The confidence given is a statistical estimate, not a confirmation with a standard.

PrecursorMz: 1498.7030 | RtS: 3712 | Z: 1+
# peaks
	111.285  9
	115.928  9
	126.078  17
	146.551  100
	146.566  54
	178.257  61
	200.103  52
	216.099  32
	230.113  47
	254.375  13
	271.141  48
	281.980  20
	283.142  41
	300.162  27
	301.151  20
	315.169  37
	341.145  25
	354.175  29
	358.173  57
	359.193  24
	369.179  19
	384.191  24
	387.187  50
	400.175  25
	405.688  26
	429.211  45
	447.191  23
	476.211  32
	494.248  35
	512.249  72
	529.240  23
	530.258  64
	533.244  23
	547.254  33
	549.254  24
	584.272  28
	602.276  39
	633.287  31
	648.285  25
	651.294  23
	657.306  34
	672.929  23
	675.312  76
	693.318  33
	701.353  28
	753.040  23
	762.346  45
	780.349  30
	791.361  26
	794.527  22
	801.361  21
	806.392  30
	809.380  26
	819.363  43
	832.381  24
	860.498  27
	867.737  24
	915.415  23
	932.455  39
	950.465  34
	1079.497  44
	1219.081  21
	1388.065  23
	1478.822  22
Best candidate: SAAQATYSGLESQSV
Reliability: near certain, 99%
Other candidates: none
Elemental formula: C62H99N17O26 | Error: +0.7 ppm | Share of listed intensity explained: 39% | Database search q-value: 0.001 | Protein: Heterogeneous nuclear ribonucleoprotein F (HNRNPF, P52597) | Protein positions: 383-397 | Taxon: Homo sapiens | Observed mass: 1497.696 Da | Stretches of unproven order: S1-A3, G9-L10, S12-V15
Fragment ions:
549.25 y5
806.39 y8 +SGL
230.11 b3 +SAA
358.17 b4 +Q
429.21 b5 +A
530.26 b6 +T
693.32 b7 +Y
780.35 b8 +S
950.47 b10 +GL
1079.50 b11 +E
315.17 y3-H2O
701.35 y7-H2O
675.31 b7-H2O
762.35 b8-H2O
819.36 b9-H2O
932.46 b10-H2O
271.14 internal-AAQ
283.14 internal-QAT-H2O
301.15 internal-QAT
387.19 internal-SGLE

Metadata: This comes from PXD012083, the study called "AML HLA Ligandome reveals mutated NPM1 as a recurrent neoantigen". organism=Homo sapiens. Sample details: clinical group: acute myeloid leukemia; extract: HLA-bound peptides (immunoprecipitation). Protease treatment was omitted before the peptides were measured. Peptides were fragmented with HCD.